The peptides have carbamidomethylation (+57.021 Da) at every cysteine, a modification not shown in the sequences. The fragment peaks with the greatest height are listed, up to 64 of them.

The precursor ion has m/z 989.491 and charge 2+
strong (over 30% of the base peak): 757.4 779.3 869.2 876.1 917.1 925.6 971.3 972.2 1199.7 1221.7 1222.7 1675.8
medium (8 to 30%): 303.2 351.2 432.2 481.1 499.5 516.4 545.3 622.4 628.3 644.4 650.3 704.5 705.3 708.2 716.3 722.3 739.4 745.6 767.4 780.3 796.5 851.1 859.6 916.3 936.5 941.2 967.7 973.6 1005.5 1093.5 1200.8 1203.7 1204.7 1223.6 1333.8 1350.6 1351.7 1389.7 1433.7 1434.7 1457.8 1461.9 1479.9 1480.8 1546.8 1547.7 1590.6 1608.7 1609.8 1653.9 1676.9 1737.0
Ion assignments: 303.2 = y3; 432.2 = y4; 545.3 = y5; 644.4 = y6; 745.6 = y7; 859.6 = y8; 973.6 = y9; 1199.7 = y11; 1350.6 = y12; 1479.9 = y13; 1608.7 = y14; 1737.0 = y15; 869.2 = y15^2+; 499.5 = b4; 628.3 = b5; 779.3 = b6; 1005.5 = b8; 1433.7 = b12; 1546.8 = b13; 1675.8 = b14; 481.1 = b4-H2O; 780.3 = b6 isotope; 1200.8 = y11 isotope; 1351.7 = y12 isotope; 1480.8 = y13 isotope; 1547.7 = b13 isotope; 1609.8 = y14 isotope; 1676.9 = b14 isotope
Ranked matches:
1. IQKEEEPENNTVIEGVK plus a sodium ion in place of a proton (+21.982 Da), site not determined 0.90
From protein: SWI/SNF complex subunit SWI3 (SWI3, P32591)
Position in protein: 166-182
Protein's organism: Saccharomyces cerevisiae

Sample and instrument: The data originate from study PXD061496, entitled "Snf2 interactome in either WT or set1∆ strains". Organism: Saccharomyces cerevisiae. Digestion of the proteins employed trypsin. For these measurements the instrument was Orbitrap Fusion. The fragment scans are low resolution (about ±0.5 m/z).